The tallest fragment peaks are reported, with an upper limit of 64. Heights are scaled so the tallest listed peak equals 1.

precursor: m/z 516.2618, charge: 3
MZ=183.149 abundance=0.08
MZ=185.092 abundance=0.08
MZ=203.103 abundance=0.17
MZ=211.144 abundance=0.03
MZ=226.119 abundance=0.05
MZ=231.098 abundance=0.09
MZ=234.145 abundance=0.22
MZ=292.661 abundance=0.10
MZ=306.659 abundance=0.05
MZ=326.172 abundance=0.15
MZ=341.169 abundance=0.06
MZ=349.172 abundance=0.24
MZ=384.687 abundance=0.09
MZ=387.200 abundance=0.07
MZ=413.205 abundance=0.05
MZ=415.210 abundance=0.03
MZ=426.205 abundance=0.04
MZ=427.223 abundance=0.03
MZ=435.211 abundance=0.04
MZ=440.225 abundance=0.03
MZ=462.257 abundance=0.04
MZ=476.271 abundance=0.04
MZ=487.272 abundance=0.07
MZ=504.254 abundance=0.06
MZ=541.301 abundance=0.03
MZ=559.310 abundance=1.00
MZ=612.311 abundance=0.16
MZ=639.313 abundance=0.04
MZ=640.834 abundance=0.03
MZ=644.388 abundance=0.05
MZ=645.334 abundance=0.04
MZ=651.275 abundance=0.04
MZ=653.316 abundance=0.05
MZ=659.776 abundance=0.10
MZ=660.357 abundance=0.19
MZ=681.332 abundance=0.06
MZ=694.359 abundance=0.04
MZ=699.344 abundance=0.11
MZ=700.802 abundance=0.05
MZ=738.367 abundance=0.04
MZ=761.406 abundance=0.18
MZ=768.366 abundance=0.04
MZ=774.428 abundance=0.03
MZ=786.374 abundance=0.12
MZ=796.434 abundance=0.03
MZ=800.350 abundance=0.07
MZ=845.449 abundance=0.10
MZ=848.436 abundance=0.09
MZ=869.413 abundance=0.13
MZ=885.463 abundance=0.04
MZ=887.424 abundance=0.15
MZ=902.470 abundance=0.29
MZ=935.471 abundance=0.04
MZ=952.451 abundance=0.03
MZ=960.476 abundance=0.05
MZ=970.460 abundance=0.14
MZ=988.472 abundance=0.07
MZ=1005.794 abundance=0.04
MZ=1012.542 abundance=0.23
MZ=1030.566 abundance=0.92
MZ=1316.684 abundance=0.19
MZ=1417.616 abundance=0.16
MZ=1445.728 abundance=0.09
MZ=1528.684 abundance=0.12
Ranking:
1. TERPQSSTTPIDSK | very high
Mods: none
Monoisotopic mass: 1545.7635 Da
Precursor error: +0.1 ppm
Explained intensity: 59%
Cleavages seen: 11 of 13
Protein: Serine/threonine-protein phosphatase 2B catalytic subunit A2 (CMP2, P14747)
Residues the ladder does not order: P4-Q5, S13-K14
Fragment assignments: 559.310 y5 | 349.172 y3 | 234.145 y2 | 660.357 y6 | 1316.684 y12 | 761.406 y7 | 203.103 a2 | 612.311 b5 | 887.424 b8 | 326.172 internal PID | 970.460 b9-H2O | 869.413 b8-H2O | 786.374 b7 | 699.344 b6 | 1445.728 y13 | 231.098 b2 | 384.687 b7-H2O^2 | 848.436 y8 | 183.149 internal PI-CO | 988.472 b9 | 387.200 b3 | 341.169 b6-H2O^2 | 681.332 b6-H2O | 306.659 b5^2 | 226.119 internal PQ | 413.205 internal PIDS | 960.476 a9 | 435.211 b8-H2O^2 | 768.366 b7-H2O | 462.257 y4 | 935.471 y9 | 541.301 y5-H2O | 211.144 internal PI | 427.223 internal TPID

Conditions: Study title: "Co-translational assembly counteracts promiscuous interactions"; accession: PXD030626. The sample comes from Saccharomyces cerevisiae. The proteins underwent trypsin digestion. Which instrument? Orbitrap Fusion Lumos. Where isotope peaks gave a fragment's charge, it was converted to its singly charged m/z.